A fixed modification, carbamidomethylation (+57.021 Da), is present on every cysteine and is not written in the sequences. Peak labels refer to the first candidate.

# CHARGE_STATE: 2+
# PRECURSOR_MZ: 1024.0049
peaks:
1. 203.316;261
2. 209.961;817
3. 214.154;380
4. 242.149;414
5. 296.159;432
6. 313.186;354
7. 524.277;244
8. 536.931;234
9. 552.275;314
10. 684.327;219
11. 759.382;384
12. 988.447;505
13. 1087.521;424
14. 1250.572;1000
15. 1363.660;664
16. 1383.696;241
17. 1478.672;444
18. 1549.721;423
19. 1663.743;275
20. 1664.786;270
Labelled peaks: y11 1250.572, y12 1363.660, y9 988.447, y13 1478.672, b3-17 296.159, y10 1087.521, y14 1549.721, b2 242.149, y7 759.382, a2 214.154, b3 313.186, b6-17 552.275, y15 1663.743, b16 1664.786, b7 684.327
Candidates, best first:
- QLAANADIYVNDAFGTAHR	0.99
PTMs: none
Molecular formula: C89H135N27O29
Precursor error: +1.6 ppm
Protein match: Phosphoglycerate kinase (pgk, B1XNQ1)
Location: 137-155
Measured neutral mass: 2045.995 Da
Order not fixed by the main ion series: Q1-L2, N11-D12, A13-T16, A17-R19

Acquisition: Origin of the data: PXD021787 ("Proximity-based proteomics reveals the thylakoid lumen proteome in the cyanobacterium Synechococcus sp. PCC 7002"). The study covers Synechococcus sp. and Picosynechococcus sp. PCC 7002. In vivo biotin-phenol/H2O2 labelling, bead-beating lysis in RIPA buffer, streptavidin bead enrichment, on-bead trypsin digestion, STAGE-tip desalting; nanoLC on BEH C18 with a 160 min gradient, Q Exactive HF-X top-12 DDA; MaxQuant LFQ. Experimental condition: strain: PCC 7002; material: cells; medium: A+ medium, 37 °C, continuous light; treatment: biotin-phenol 2.5 mM 30 min then H2O2 10 mM 1 min (APEX2 labelling); extract: streptavidin enrichment of biotinylated proteins, on-bead trypsin digest. Protease: trypsin. MS/MS acquired on Q Exactive HF-X. Multiply charged fragments may be listed at their singly charged m/z, since the data were charge-deconvoluted.